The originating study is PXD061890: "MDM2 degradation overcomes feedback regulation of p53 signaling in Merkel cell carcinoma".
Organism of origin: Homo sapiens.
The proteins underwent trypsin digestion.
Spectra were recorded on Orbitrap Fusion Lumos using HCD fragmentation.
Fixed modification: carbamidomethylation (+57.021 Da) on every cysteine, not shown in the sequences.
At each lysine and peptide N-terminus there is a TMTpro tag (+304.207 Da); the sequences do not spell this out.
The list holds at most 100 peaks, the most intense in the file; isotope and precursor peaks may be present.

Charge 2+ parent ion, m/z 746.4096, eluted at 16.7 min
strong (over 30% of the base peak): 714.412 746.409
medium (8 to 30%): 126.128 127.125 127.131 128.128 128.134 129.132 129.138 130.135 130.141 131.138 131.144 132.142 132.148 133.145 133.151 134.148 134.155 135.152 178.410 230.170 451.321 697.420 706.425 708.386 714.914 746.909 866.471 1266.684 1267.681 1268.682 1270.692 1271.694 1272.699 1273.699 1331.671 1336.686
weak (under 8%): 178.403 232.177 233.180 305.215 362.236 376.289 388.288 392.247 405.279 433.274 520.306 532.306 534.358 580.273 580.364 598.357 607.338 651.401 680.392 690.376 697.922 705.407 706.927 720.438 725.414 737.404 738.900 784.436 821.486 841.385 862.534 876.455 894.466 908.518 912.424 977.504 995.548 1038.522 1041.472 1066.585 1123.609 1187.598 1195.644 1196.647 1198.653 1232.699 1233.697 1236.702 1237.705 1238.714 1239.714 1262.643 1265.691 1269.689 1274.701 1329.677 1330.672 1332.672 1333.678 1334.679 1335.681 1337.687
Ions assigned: 451.32 [y1], 598.36 [y2], 784.44 [y3], 362.24 [b1], 433.27 [b2], 520.31 [b3], 607.34 [b4], 708.39 [b5], 894.47 [b6], 534.36 [y2-CH4SO], 720.44 [y3-CH4SO], 821.49 [y4-CH4SO], 908.52 [y5-CH4SO], 995.55 [y6-CH4SO], 1066.59 [y7-CH4SO], 690.38 [b5-H2O], 876.46 [b6-H2O], 977.50 [b7-CH4SO], 405.28 [a2], 680.39 [a5], 866.47 [a6], 714.41 [prec-CH4SO^2], 737.40 [prec-H2O^2], 746.41 [prec^2], 305.22 [intact tag], 126.13 [reporter ion], 127.13 [reporter ion], 127.13 [reporter ion], 128.13 [reporter ion], 128.13 [reporter ion], 129.13 [reporter ion], 129.14 [reporter ion], 130.14 [reporter ion], 130.14 [reporter ion], 131.14 [reporter ion], 131.14 [reporter ion], 132.14 [reporter ion], 132.15 [reporter ion], 133.15 [reporter ion], 133.15 [reporter ion], 134.15 [reporter ion], 134.16 [reporter ion], 135.15 [reporter ion], 714.91 [prec-CH4SO^2 isotope], 746.91 [prec^2 isotope]
Candidate: GASSTWM[Oxidation]K
How sure: highly likely, 90%
Modified residues: oxidation on M7
Calculated mass: 1490.8048 Da
Mass error: -0.1 ppm
Share of listed intensity explained: 70%
Source protein: CCAAT/enhancer-binding protein zeta (CEBPZ, Q03701)
Residues: 229-236
Taxon: Homo sapiens
Measured neutral mass: 1490.805 Da